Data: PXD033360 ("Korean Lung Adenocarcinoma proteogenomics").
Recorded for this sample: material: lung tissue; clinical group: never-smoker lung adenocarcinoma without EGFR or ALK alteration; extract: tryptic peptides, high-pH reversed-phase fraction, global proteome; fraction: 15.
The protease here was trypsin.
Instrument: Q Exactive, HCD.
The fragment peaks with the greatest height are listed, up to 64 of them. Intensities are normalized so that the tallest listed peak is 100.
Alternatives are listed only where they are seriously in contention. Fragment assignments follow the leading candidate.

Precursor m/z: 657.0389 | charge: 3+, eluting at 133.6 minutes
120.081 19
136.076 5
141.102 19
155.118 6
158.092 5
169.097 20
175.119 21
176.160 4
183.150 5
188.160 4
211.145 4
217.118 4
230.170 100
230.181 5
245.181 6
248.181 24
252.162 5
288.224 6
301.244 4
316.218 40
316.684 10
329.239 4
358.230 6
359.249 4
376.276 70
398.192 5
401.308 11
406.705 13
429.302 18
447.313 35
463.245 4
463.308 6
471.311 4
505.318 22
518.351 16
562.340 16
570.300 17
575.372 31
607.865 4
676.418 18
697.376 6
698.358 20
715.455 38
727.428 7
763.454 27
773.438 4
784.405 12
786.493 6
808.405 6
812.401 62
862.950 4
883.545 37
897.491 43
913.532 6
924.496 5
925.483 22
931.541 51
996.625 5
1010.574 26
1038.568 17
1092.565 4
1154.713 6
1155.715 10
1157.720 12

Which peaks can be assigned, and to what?
y1 376.276, y2 447.313, y3 518.351, y4 575.372, y5 676.418, y6 763.454, y8 931.541, y10 1157.720, b6 570.300, b7 698.358, b8 812.401, b8²⁺ 406.705, b9 925.483, b9²⁺ 463.245, b10 1038.568, y1-NH3 359.249, y2-H2O 429.302, y8-H2O 913.532, b8-NH3²⁺ 398.192, a8 784.405, a9 897.491, a10 1010.574, PA-CO internal 141.102, PA internal 169.097, IP-CO internal 183.150, IP internal 211.145, whole tag 230.170

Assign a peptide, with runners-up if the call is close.
DGRGALQNIIPASTGAAK[+229.1629] (confidence 99%)

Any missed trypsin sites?
Number missed: 1, directly after R3.